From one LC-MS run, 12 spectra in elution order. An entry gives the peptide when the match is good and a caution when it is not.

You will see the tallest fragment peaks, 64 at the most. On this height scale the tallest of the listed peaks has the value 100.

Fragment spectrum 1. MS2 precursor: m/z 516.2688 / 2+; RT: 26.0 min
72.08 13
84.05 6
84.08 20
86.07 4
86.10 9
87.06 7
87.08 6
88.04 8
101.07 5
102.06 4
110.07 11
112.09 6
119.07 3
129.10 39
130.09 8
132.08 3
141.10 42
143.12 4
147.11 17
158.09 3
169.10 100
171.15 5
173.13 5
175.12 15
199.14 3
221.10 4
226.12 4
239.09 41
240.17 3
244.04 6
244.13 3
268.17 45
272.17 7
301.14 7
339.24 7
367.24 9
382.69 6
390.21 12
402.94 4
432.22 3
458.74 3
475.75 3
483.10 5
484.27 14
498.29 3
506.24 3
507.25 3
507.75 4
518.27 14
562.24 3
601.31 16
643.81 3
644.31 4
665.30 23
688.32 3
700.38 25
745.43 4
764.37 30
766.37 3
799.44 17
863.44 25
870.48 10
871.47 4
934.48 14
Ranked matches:
1. PAVVM[+15.9949]QGSAR 99%
Mass error: +0.1 ppm | Bond coverage: 7 of 9
Identified fragments: 72.08 V immonium; 84.05 Q-NH3 immonium; 101.07 Q immonium; 112.09 R-NH3 immonium; 141.10 a2; 158.09 y1-NH3; 169.10 b2; 171.15 VV-CO internal; 175.12 y1; 199.14 VV internal; 240.17 a3; 268.17 b3; 339.24 a4; 367.24 b4; 382.69 y7++; 390.21 y4; 432.22 y8++; 458.74 y9-H2O++; 484.27 p-CH4SO++; 507.75 p-NH3++; 518.27 y5; 601.31 y6-CH4SO; 665.30 y6; 700.38 y7-CH4SO; 764.37 y7; 799.44 y8-CH4SO; 863.44 y8; 870.48 y9-CH4SO; 934.48 y9

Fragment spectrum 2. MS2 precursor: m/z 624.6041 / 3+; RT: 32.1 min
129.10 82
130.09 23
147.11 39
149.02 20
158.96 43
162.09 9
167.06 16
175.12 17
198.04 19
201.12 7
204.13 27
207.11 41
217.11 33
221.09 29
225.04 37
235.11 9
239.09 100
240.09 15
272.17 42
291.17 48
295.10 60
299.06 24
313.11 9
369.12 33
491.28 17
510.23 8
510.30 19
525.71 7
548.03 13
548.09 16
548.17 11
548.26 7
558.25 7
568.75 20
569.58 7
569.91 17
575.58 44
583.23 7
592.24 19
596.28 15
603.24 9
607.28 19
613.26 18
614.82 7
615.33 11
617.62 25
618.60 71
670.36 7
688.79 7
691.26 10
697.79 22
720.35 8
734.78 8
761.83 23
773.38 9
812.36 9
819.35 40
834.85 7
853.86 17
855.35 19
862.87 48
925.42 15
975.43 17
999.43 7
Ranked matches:
1. FSDKEEHEQNDSISGK + a sodium ion in place of a proton (+21.982 Da) (site open) 90%
Identified fragments: 129.10 y1-H2O; 130.09 y1-NH3; 147.11 y1; 204.13 y2; 207.11 a2; 235.11 b2; 291.17 y3; 491.28 y5; 568.75 y10++; 575.58 y15+++; 607.28 b5; 618.60 p-H2O+++; 688.79 y12-H2O++; 691.26 b11++; 697.79 y12++; 720.35 y7; 734.78 b12++; 761.83 y13++; 819.35 y14++; 834.85 b14++; 853.86 y15-H2O++; 855.35 b7-H2O; 862.87 y15++; 999.43 y9

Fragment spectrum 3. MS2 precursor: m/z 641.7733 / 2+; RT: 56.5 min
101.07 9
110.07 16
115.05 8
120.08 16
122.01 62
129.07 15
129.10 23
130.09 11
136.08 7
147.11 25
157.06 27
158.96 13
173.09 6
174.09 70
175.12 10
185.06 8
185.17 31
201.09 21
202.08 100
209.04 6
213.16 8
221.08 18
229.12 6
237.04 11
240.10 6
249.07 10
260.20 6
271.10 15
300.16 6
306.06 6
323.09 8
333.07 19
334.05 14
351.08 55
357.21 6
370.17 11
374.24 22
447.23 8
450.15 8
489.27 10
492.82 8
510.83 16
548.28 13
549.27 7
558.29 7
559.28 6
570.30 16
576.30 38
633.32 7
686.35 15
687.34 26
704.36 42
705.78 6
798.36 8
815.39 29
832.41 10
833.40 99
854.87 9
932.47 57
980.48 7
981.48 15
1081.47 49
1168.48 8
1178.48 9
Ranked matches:
1. NSC[+45.9877]VQ[+0.9840]QSDNLK 99%
Mass error: -0.7 ppm | Bond coverage: 9 of 10
Identified fragments: 101.07 Q immonium; 129.10 y1-H2O; 130.09 y1-NH3; 147.11 y1; 174.09 a2; 185.06 b2-NH3; 202.08 b2; 209.04 SC[+45.9877]-CO internal; 221.08 C[+45.9877]V-CO internal; 229.12 VQ[+0.9840] internal; 237.04 SC[+45.9877] internal; 249.07 C[+45.9877]V internal; 260.20 y2; 323.09 a3; 333.07 b3-H2O; 334.05 b3-NH3; 351.08 b3; 357.21 y3-NH3; 374.24 y3; 450.15 b4; 489.27 y4; 558.29 y5-H2O; 559.28 y5-NH3; 576.30 y5; 686.35 y6-H2O; 687.34 y6-NH3; 704.36 y6; 815.39 y7-H2O; 833.40 y7; 932.47 y8; 1081.47 y9

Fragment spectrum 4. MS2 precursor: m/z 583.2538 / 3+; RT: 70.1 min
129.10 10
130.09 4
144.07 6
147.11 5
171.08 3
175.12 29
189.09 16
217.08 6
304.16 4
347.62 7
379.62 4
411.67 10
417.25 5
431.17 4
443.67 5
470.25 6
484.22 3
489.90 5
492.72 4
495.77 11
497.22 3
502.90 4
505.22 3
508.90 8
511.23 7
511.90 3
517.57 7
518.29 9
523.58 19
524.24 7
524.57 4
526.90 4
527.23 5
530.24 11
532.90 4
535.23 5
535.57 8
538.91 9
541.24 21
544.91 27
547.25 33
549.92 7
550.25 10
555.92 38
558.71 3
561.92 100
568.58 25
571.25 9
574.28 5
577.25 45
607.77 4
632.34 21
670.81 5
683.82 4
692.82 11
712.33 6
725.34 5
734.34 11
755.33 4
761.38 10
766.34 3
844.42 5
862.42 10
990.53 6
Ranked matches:
1. DTM[+15.9949]GIADKTENTLER, carrying a calcium ion in place of two protons (+37.947 Da) at an undetermined site 90%
Identified fragments: 175.12 y1; 189.09 a2; 217.08 b2; 304.16 y2; 417.25 y3; 443.67 b8++; 495.77 y8++; 511.23 y13+++; 518.29 y4; 544.91 y14+++; 558.71 b10++; 561.92 p-CH4SO+++; 577.25 p-H2O+++; 607.77 y10++; 632.34 y5; 683.82 y12-H2O++; 692.82 y12++; 734.34 y13-CH4SO++; 761.38 y6; 766.34 y13++; 844.42 y7-H2O; 862.42 y7; 990.53 y8

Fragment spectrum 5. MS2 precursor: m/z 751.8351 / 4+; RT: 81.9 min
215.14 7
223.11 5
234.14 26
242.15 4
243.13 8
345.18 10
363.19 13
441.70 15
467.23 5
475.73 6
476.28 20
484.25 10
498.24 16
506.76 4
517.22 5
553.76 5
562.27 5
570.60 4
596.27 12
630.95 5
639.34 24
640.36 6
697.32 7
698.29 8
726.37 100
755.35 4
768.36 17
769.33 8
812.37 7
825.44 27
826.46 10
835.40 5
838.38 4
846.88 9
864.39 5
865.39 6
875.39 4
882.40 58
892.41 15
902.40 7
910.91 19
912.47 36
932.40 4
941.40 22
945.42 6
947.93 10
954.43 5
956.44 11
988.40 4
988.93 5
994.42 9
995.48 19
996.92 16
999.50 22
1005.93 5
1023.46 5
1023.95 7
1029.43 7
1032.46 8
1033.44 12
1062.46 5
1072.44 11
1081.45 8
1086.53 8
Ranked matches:
1. IESHETANLQDDRNS[+79.9663]QSSSVSYLESK 98%
Mass error: +0.6 ppm | Bond coverage: 19 of 25
Identified fragments: 234.14 y2; 242.15 LQ internal; 243.13 b2; 345.18 y3-H2O; 363.19 y3; 441.70 b8++; 467.23 b4; 476.28 y4; 498.24 b9++; 553.76 b10-NH3++; 562.27 b10++; 596.27 b5; 639.34 y5; 697.32 b6; 698.29 b18+++; 726.37 y6; 755.35 b13++; 768.36 b7; 812.37 b14++; 825.44 y7; 846.88 b15-H3PO4++; 864.39 b8-H2O; 882.40 b8; 892.41 y16-H3PO4++; 910.91 b16-H3PO4++; 912.47 y8; 932.40 y16-H2O++; 941.40 y16++; 954.43 b17-H3PO4++; 956.44 y17-H3PO4++; 994.42 b17-H2O++; 995.48 b9; 996.92 y17-NH3++; 999.50 y9; 1081.45 b19-H2O++; 1086.53 y10

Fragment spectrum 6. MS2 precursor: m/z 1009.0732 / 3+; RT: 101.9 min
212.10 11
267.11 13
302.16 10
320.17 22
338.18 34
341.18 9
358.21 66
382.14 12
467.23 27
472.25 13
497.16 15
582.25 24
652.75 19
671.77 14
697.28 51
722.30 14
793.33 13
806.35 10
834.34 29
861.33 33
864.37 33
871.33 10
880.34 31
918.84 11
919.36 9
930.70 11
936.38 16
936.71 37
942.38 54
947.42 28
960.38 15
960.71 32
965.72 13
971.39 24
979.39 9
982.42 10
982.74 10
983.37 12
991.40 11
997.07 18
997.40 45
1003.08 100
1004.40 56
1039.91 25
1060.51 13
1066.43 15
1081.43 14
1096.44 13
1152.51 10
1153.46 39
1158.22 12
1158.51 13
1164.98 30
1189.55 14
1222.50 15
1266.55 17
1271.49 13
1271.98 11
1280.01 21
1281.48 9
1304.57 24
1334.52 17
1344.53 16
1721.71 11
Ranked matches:
1. LSHEDDHILEDAGSSDISSDAAC[+45.9877]TNPNK with a calcium ion in place of two protons (+37.947 Da) (unlocalised) 90%
Identified fragments: 212.10 NP internal; 267.11 HE internal; 320.17 b3-H2O; 338.18 b3; 341.18 y3-NH3; 358.21 y3; 382.14 HED internal; 467.23 b4; 472.25 y4; 497.16 HEDD internal; 582.25 b5; 671.77 b11++; 697.28 b6; 722.30 y6; 793.33 y7; 806.35 a7; 834.34 b7; 864.37 y8; 871.33 b16-H2O++; 880.34 b16++; 918.84 y18++; 942.38 y26+++; 947.42 b8; 971.39 b18-H2O++; 979.39 y9; 983.37 y19++; 1003.08 p-H2O+++; 1039.91 y20++; 1060.51 b9; 1066.43 y10; 1081.43 b20++; 1096.44 y21++; 1153.46 y11; 1164.98 y22++; 1189.55 b10; 1222.50 y23++; 1266.55 y12; 1271.49 y24-NH3++; 1280.01 y24++; 1334.52 b25++; 1344.53 y25++

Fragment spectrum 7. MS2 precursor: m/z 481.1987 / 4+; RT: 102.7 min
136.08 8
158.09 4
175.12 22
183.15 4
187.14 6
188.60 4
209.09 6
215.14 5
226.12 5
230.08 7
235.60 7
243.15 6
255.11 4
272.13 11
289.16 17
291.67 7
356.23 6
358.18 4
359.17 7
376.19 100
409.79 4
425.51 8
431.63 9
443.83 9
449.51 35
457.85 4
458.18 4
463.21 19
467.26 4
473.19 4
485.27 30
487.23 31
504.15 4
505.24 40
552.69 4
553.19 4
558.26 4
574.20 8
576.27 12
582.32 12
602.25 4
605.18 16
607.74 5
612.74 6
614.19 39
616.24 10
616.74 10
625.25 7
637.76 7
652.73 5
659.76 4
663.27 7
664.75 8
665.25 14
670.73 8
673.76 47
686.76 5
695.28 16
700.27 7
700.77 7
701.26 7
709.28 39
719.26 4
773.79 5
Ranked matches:
1. NKIEPLGYC[+45.9877]EDAESNR and a calcium ion in place of two protons (+37.947 Da), position not fixed by the fragments 90%
Identified fragments: 136.08 Y immonium; 158.09 y1-NH3; 175.12 y1; 188.60 y3++; 226.12 b2-NH3; 243.15 b2; 272.13 y2-NH3; 289.16 y2; 291.67 b5++; 356.23 b3; 358.18 y3-H2O; 359.17 y3-NH3; 376.19 y3; 467.26 b4-H2O; 485.27 b4; 487.23 y4-H2O; 504.15 y8++; 505.24 y4; 558.26 y5-H2O; 576.27 y5; 582.32 b5; 605.18 y10-H2O++; 614.19 y10++; 664.75 b11-H2O++; 665.25 b11-NH3++; 670.73 y11++; 673.76 b11++; 700.27 b12-H2O++; 700.77 b12-NH3++; 701.26 b12-NH3++ isotope; 709.28 b12++; 719.26 y12++; 773.79 b13++

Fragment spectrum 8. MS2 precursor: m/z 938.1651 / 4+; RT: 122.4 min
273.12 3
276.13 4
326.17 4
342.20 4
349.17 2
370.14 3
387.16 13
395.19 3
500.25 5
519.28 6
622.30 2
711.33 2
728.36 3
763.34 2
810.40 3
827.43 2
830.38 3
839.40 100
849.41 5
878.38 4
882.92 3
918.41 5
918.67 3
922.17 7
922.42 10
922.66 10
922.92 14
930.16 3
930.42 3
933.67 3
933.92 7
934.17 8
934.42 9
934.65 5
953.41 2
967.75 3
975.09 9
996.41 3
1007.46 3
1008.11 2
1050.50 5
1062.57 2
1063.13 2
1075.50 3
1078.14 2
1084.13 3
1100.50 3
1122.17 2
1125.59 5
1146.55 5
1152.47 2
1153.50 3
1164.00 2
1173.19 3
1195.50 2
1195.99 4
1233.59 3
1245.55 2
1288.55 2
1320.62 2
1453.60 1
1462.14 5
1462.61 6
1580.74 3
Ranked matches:
1. NSGQIEVVPEVSVSSSHSSVSSC[+45.9877]LEM[+15.9949]KDEDGLDSK + a sodium ion in place of a proton (+21.982 Da) (site open) 40%
Identified fragments: 273.12 SGQ internal; 342.20 IEV internal; 349.17 y3; 370.14 b4-NH3; 387.16 b4; 500.25 b5; 519.28 y5; 711.33 b7-NH3; 728.36 b7; 763.34 y7; 810.40 b8-NH3; 827.43 b8; 878.38 y8; 922.17 p-CH4SO++++; 922.42 p-CH4SO++++ isotope; 933.67 p-H2O++++; 933.92 p-NH3++++; 934.17 p-NH3++++ isotope; 934.42 p-NH3++++ 2nd isotope; 975.09 y27+++; 996.41 y18++; 1008.11 y28+++; 1075.50 b10; 1084.13 y30+++; 1153.50 y10; 1195.50 y22++; 1288.55 y24++; 1453.60 y27-NH3++; 1462.14 y27++

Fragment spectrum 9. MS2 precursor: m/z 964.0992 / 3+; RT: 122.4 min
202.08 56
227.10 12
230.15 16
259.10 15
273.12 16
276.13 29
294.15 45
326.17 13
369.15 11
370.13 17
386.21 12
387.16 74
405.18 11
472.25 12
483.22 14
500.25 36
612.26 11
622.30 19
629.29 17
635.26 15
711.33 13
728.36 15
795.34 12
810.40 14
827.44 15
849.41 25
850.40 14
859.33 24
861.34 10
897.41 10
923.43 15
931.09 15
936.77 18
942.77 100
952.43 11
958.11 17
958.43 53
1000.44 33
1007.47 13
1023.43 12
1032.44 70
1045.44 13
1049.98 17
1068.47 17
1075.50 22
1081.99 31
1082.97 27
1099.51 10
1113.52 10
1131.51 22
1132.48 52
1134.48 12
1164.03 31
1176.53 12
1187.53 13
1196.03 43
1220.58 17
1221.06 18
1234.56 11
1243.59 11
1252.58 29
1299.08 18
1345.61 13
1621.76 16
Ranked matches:
1. NSGQIEVVPEVSVSSSHSSVSSC[+45.9877]LEM[+15.9949]K, carrying a sodium ion in place of a proton (+21.982 Da) at an undetermined site 90%
Identified fragments: 202.08 b2; 230.15 y2-CH4SO; 259.10 b3; 273.12 SGQ internal; 294.15 y2; 369.15 b4-H2O; 370.13 b4-NH3; 387.16 b4; 405.18 y3-H2O; 472.25 a5; 483.22 b5-NH3; 500.25 b5; 612.26 b6-NH3; 629.29 b6; 635.26 y11++; 711.33 b7-NH3; 728.36 b7; 795.34 y7-CH4SO; 810.40 b8-NH3; 827.44 b8; 859.33 y7; 923.43 b18++; 942.77 p-CH4SO+++; 958.11 p-H2O+++; 958.43 p-NH3+++; 1000.44 y19-CH4SO++; 1007.47 b20-H2O++; 1023.43 y19-H2O++; 1032.44 y19++; 1045.44 y9; 1068.47 y10-CH4SO; 1075.50 b10; 1081.99 y20++; 1099.51 y21-CH4SO++; 1131.51 y21++; 1132.48 y10; 1164.03 y22-CH4SO++; 1187.53 y22-NH3++; 1196.03 y22++; 1234.56 b24++; 1243.59 b12-H2O; 1252.58 y23++; 1299.08 b25++; 1621.76 b16

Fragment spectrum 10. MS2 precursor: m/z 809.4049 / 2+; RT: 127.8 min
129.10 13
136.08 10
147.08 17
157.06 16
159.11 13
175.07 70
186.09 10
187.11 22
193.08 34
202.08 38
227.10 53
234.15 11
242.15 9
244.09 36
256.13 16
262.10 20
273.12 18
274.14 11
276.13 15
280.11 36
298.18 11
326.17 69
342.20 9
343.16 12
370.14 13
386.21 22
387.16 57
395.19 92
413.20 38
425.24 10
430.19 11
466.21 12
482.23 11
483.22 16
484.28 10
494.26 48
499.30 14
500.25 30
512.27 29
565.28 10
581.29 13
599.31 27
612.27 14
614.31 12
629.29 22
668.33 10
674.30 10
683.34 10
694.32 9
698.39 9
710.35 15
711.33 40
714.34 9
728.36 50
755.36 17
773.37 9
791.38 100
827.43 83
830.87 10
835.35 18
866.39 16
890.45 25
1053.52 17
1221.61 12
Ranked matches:
1. NSGQIEVVPEVSVSSS 99%
Mass error: +3.6 ppm | Bond coverage: 10 of 15
Identified fragments: 159.11 VS-CO internal; 175.07 y2-H2O; 186.09 GQ internal; 187.11 VS internal; 193.08 y2; 202.08 b2; 227.10 PE internal; 242.15 QI internal; 256.13 SVS-H2O internal; 262.10 y3-H2O; 273.12 SGQ internal; 274.14 SVS internal; 280.11 y3; 326.17 VPE internal; 342.20 IEV internal; 370.14 b4-NH3; 387.16 b4; 413.20 PEVS internal; 425.24 EVVP internal; 466.21 y5; 483.22 b5-NH3; 500.25 b5; 512.27 PEVSV internal; 565.28 y6; 599.31 PEVSVS internal; 629.29 b6; 710.35 b7-H2O; 711.33 b7-NH3; 728.36 b7; 773.37 y8-H2O; 791.38 y8; 827.43 b8; 890.45 y9; 1053.52 b10; 1221.61 b12-H2O

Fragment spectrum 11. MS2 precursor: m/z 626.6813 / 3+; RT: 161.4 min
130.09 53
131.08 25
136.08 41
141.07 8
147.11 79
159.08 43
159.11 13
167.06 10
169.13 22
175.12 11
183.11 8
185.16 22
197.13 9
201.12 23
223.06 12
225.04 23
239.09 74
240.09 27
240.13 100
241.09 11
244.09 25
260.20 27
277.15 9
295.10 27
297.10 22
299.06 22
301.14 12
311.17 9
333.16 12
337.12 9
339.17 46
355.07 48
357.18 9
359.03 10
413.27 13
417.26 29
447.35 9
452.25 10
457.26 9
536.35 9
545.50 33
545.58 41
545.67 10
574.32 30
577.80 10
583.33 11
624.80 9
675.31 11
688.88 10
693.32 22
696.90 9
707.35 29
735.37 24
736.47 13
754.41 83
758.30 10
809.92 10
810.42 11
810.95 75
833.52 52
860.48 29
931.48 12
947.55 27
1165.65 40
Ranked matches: unidentified

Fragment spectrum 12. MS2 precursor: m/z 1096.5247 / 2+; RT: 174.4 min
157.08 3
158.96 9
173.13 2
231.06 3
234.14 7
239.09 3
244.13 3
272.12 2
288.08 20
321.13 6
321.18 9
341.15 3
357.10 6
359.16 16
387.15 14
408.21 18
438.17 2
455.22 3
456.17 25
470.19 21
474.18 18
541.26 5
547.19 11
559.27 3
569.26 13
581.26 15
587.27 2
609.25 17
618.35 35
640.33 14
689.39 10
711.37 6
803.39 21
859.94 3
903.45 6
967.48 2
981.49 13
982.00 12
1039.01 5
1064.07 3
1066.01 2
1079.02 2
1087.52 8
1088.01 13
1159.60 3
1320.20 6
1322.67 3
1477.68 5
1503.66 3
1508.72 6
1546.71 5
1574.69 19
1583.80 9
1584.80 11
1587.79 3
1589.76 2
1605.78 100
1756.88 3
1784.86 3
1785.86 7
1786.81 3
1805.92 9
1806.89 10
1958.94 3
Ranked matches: no peptide assigned

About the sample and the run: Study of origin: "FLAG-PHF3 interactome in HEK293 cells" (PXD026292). Organism of origin: Homo sapiens. The study identifies PHF3 as a reader of the phosphorylated RNA polymerase II C-terminal domain and a regulator of transcription and mRNA stability. This dataset maps the PHF3 interactome: FLAG-tagged PHF3 was transiently expressed in HEK293T cells and immunoprecipitated with anti-FLAG beads, with empty-vector immunoprecipitations as controls, across several independent experiments. Sample conditions: strain: HEK293T; material: cells (anti-FLAG immunoprecipitate); time: 48 h after transfection. The proteins underwent trypsin digestion. Acquisition: HCD on Q Exactive.